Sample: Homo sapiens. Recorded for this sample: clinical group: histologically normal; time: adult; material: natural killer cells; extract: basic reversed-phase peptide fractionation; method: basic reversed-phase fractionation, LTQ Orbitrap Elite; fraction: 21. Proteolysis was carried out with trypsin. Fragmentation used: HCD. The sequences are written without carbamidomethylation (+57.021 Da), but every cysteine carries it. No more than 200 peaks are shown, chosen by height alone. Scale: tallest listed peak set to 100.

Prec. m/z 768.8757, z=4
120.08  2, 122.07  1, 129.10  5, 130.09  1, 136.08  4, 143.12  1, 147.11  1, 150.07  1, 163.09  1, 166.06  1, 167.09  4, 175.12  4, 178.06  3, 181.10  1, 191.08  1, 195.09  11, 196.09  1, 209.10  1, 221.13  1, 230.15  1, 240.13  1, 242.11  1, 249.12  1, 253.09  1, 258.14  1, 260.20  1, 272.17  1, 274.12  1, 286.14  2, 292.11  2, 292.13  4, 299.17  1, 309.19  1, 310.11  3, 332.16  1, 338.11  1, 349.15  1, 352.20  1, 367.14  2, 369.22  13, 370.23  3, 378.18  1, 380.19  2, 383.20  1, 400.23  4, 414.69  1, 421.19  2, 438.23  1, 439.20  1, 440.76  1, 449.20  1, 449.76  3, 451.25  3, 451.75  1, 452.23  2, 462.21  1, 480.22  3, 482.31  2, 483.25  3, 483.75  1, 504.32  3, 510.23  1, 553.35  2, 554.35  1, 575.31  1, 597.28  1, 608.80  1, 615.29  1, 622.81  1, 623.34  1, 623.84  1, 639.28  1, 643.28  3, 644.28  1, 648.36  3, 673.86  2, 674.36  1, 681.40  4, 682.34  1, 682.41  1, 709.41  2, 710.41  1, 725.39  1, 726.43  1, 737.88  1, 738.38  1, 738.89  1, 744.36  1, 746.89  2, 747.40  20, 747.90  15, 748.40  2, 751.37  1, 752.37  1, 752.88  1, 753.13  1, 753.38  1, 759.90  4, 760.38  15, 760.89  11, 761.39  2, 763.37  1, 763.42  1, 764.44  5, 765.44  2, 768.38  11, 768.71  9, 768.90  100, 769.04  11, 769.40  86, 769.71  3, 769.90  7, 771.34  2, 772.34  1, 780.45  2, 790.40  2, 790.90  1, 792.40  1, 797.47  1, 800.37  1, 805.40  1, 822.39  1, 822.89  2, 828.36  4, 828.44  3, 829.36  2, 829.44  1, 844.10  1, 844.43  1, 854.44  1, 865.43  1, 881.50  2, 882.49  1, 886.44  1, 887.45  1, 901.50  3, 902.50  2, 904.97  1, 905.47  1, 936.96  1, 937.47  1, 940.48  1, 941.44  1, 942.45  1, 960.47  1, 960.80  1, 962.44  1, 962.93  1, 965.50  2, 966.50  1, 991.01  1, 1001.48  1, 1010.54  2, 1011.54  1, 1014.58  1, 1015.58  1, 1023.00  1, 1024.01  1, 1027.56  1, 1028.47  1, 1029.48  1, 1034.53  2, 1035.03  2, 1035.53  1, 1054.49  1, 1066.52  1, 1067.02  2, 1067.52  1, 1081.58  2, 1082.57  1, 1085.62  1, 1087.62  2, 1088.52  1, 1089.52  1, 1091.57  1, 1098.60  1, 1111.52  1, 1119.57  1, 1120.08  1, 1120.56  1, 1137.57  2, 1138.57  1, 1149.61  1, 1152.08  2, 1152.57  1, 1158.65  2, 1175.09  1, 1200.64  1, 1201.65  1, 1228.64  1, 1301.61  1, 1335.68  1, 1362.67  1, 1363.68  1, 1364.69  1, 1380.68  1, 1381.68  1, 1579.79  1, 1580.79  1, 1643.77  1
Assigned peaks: 175.12 -> y1+ +R, 272.17 -> y2+ +P, 369.22 -> y3+ +P, 482.31 -> y4+ +L, 553.35 -> y5+ +A, 681.40 -> y6+ +Q, 828.44 -> y7+ +M(ox), 965.50 -> y8+ +H, 483.25 -> y8++, 1149.61 -> y10+ +AL, 575.31 -> y10++, 1643.77 -> y14+, 822.39 -> y14++, 886.44 -> y15++ +K, 936.96 -> y16++ +T, 1023.00 -> y18++ +TA, 682.34 -> y18+++, 1066.52 -> y19++ +S, 195.09 -> b2+ +GH, 310.11 -> b3+ +D, 367.14 -> b4+ +G, 480.22 -> b5+ +L, 643.28 -> b6+ +Y, 771.34 -> b7+ +Q, 828.36 -> b8+ +G, 414.69 -> b8++, 941.44 -> b9+ +L, 1028.47 -> b10+ +S, 1301.61 -> b13+ +TAT, 962.44 -> b18++, 1054.49 -> b20++ +AL, 352.20 -> y3-NH3+, 764.44 -> y7-CH4SO+, 901.50 -> y8-CH4SO+, 451.25 -> y8-CH4SO++, 1014.58 -> y9-CH4SO+, 1085.62 -> y10-CH4SO+, 1200.64 -> y11-CH4SO+, 1579.79 -> y14-CH4SO+, 790.40 -> y14-CH4SO++, 854.44 -> y15-CH4SO++, 904.97 -> y16-CH4SO++, 991.01 -> y18-CH4SO++, 1034.53 -> y19-CH4SO++, 292.11 -> b3-H2O+, 462.21 -> b5-H2O+, 1111.52 -> b11-H2O+, 167.09 -> a2+, 452.23 -> a5+, 615.29 -> a6+, 800.37 -> a8+, 752.88 -> precursor-CH4SO++++, 240.13 -> internal-GLS-H2O, 258.14 -> internal-GLS, 286.14 -> internal-DGL, 299.17 -> internal-QGL, 349.15 -> internal-YQG, 449.20 -> internal-DGLY, 136.08 -> imm(Y), 196.09 -> b2+ M+1, 370.23 -> y3+ M+1, 451.75 -> y8-CH4SO++ M+1, 483.75 -> y8++ M+1, 554.35 -> y5+ M+1, 644.28 -> b6+ M+1, 682.41 -> y6+ M+1, 753.13 -> precursor-CH4SO++++ M+1, 753.38 -> precursor-CH4SO++++ M+2, 765.44 -> y7-CH4SO+ M+1, 772.34 -> b7+ M+1, 790.90 -> y14-CH4SO++ M+1, 829.36 -> b8+ M+1, 829.44 -> y7+ M+1, 902.50 -> y8-CH4SO+ M+1, 905.47 -> y16-CH4SO++ M+1, 937.47 -> y16++ M+1, 942.45 -> b9+ M+1, 966.50 -> y8+ M+1, 1015.58 -> y9-CH4SO+ M+1, 1029.48 -> b10+ M+1, 1035.03 -> y19-CH4SO++ M+1, 1035.53 -> y19-CH4SO++ M+2, 1067.02 -> y19++ M+1, 1067.52 -> y19++ M+2, 1201.65 -> y11-CH4SO+ M+1, 1580.79 -> y14-CH4SO+ M+1
ID: GHDGLYQGLSTATKDTYDALHM(ox)QALPPR
How sure: 0.99
PTMs: oxidation on M22
Formula: C133H206N38O44S
Share of listed intensity explained: 27%
Taxon: Homo sapiens
Precursor neutral mass: 3071.474 Da
Order not shown by the fragments: G1-H2, T11-A12, D15-D18, A19-L20